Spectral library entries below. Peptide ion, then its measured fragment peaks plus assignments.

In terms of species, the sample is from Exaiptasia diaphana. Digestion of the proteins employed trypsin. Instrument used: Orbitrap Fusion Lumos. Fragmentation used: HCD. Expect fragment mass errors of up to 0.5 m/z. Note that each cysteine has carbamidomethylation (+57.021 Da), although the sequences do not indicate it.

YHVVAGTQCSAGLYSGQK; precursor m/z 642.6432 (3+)
120.20 28
129.24 100 y1-18
130.25 34
133.15 22
136.19 29 immonium Y
143.19 33
147.21 37 y1
175.19 24
185.17 30
187.20 35
213.21 19
215.22 25
228.25 21
240.24 21
244.23 34
258.16 19
272.19 46
285.25 22
301.25 41 b2
313.32 22
341.48 29
355.57 24
364.40 35
400.30 33 b3
419.47 45 y4
420.39 20
470.53 27
471.42 30
497.51 19
499.37 26 b4
514.35 29
542.24 23
570.37 28 b5
582.36 45 y5
583.41 24
586.54 22
590.46 32
598.32 19
599.50 21
600.53 22
624.48 29
625.45 36
627.42 25 b6
633.56 24
634.37 29
673.41 30
683.52 20
695.45 21 y6
710.44 26 b7-18
713.60 23
728.45 30 b7
752.50 67 y7
753.47 32 y7 isotope
823.47 41 y8
824.48 23 y8 isotope
828.62 21
872.56 22
910.55 39 y9
911.53 21 y9 isotope
940.54 37
941.54 40
942.57 20
1070.56 32 y10
1071.59 24 y10 isotope
Probability correct: 99%